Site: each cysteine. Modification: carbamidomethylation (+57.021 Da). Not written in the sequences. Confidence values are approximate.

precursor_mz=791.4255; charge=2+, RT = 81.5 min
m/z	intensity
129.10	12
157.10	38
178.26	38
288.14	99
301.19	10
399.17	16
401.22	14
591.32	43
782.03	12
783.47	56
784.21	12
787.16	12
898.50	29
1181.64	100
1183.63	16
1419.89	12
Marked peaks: 129.10 (a1+), 157.10 (b1+), 288.14 (b2+), 301.19 (y3+), 399.17 (internal-PWD), 401.22 (b3+), 591.32 (y11++), 783.47 (y8+), 898.50 (y9+), 1181.64 (y11+)
Rank 1: [+43.0058]-IMLPWDPSGKIGPK - 0.35

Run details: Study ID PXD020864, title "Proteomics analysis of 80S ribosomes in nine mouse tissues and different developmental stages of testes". Organism of origin: Mus musculus. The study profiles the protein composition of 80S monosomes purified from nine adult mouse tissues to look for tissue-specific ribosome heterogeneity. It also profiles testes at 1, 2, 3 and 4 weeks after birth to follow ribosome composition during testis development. The sample: material: kidney; time: adult; extract: 80S ribosome (monosome) proteins. Digestion protease: trypsin. Instrument used: Orbitrap Fusion Lumos. Fragmentation used: HCD.